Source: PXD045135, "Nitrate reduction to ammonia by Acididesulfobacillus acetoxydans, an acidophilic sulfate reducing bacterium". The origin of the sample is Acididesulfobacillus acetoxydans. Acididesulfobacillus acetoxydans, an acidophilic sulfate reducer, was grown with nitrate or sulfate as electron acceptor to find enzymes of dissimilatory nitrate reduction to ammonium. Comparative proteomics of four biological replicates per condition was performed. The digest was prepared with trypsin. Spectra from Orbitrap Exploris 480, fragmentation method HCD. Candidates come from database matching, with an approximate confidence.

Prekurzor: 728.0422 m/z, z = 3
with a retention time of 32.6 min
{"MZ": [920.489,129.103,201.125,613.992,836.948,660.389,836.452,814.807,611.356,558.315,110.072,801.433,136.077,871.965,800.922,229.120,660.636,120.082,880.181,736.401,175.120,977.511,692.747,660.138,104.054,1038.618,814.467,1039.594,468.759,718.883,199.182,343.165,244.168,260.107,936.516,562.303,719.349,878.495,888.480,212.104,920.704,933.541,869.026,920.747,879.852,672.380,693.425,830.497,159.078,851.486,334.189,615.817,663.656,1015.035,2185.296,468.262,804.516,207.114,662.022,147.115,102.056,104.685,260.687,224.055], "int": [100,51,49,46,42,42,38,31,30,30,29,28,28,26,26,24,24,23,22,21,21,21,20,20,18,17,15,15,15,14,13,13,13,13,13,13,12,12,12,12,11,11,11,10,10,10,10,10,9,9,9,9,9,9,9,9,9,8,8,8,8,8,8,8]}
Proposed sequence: DINPAAEQIDGLVREETVGR - 99%
Modified residues: none; Chemical formula: C91H152N28O34; Monoisotopic mass: 2181.1026 Da; Precursor mass error: +1.0 ppm; Intensity explained: 39%; Bond coverage: 10 of 19; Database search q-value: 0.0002; Source protein: Diguanylate cyclase (GGDEF) domain protein (DEACI_0182, A0A8S0XA81); Protein's organism: Acididesulfobacillus acetoxydans; Precursor neutral mass: 2181.105 Da; Residues the ladder does not order: D1-I2, G11-G19
Peak assignments: E immonium at 102.056, y1 at 175.120, a2 at 201.125, b2 at 229.120, b3 at 343.165, y10^2+ at 558.315, y17^3+ at 613.992, y11^2+ at 615.817, y12^2+ at 672.380, y13^2+ at 736.401, y14^2+ at 800.922, y15^2+ at 836.452, y15^2+ isotope at 836.948, y16^2+ at 871.965, y17^2+ at 920.489, y18^2+ at 977.511